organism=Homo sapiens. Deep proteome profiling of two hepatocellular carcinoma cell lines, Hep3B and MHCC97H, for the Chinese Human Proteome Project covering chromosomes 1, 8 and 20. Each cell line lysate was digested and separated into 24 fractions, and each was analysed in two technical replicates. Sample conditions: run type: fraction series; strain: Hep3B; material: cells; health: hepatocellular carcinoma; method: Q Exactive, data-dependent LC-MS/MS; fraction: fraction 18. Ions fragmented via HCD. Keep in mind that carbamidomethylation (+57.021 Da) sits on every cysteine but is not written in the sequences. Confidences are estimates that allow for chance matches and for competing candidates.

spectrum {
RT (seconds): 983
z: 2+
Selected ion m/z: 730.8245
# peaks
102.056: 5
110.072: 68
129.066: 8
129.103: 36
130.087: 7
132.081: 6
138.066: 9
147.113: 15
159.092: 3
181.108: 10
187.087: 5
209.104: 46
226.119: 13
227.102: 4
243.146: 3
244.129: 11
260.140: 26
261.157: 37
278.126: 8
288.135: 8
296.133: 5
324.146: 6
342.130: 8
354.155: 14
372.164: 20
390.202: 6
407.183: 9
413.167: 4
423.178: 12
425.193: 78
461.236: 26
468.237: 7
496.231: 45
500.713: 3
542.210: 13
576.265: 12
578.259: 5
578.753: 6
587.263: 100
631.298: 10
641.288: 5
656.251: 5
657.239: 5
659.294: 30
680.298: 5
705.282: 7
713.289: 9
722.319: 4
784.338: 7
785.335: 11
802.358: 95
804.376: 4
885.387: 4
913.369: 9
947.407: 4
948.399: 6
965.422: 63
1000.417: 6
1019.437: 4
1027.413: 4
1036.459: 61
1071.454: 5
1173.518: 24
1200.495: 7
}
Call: TWHAYPEDAENK (confidence 0.99)
Chemical formula: C65H89N17O22 | Calculated monoisotopic mass: 1459.6368 Da | Cleavages seen: 10 of 11 | Protein match: Chromobox protein homolog 5 (CBX5, P45973) | Location: 173-184 | Precursor neutral mass: 1459.634 Da | Order not fixed by the main ion series: P6-E7
Fragment assignments:
immonium E 102.056
immonium H 110.072
y1-H2O 129.103
y1-NH3 130.087
y1 147.113
immonium W 159.092
internal HA-CO 181.108
internal HA 209.104
internal PE 227.102
y2-H2O 243.146
y2-NH3 244.129
a2 260.140
y2 261.157
b2 288.135
internal WH 324.146
internal PED 342.130
internal HAY 372.164
y3 390.202
b3-H2O 407.183
internal PEDA 413.167
b3 425.193
y4 461.236
a4 468.237
b4 496.231
b8++ 500.713
internal PEDAE 542.210
y5 576.265
y10-H2O++ 578.259
y10-NH3++ 578.753
y10++ 587.263
a5 631.298
b5-H2O 641.288
internal PEDAEN 656.251
b5 659.294
y11++ 680.298
precursor-NH3++ 722.319
y7-NH3 785.335
y7 802.358
b7 885.387
y8-H2O 947.407
y8-NH3 948.399
y8 965.422
b8 1000.417
y9-NH3 1019.437
y9 1036.459
b9 1071.454
y10 1173.518
b10 1200.495